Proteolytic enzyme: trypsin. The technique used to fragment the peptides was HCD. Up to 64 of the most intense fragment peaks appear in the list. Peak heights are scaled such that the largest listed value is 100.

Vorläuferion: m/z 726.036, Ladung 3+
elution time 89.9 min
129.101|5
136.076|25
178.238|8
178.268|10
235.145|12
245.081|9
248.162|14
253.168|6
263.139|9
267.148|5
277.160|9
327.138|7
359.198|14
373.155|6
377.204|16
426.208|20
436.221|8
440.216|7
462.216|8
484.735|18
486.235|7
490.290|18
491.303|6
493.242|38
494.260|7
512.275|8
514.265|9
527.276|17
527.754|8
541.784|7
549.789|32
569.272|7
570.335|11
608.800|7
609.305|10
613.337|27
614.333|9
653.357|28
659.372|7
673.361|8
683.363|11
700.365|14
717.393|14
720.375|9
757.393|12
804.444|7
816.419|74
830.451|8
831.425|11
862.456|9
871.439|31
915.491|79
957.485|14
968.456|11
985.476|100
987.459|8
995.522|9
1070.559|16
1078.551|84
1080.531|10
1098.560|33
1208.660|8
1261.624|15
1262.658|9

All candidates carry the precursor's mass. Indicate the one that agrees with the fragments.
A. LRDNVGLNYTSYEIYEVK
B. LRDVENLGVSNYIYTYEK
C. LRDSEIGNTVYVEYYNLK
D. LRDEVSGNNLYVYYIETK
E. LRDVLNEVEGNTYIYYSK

Chosen: D (LRDEVSGNNLYVYYIETK).

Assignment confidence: 99%
Explained peaks:
b9 985.476
y8 1078.551
y7 915.491
y6 816.419
b9 2+ 493.242
b10 1098.560
b10 2+ 549.789
b8 871.439
y5 653.357
b5 613.337
Imm-Y 136.076
internal YVY 426.208
y4 490.290
b9-NH3 2+ 484.735
a10 1070.559
y3 377.204
b11 1261.624
y2 248.162
b6 700.365
a9 957.485
y3-H2O 359.198
b7 757.393
internal YV-CO 235.145
b9-NH3 968.456
internal DE 245.081
b4 514.265
internal YV 263.139
b8 2+ 436.221
internal YY 327.138
b2-NH3 253.168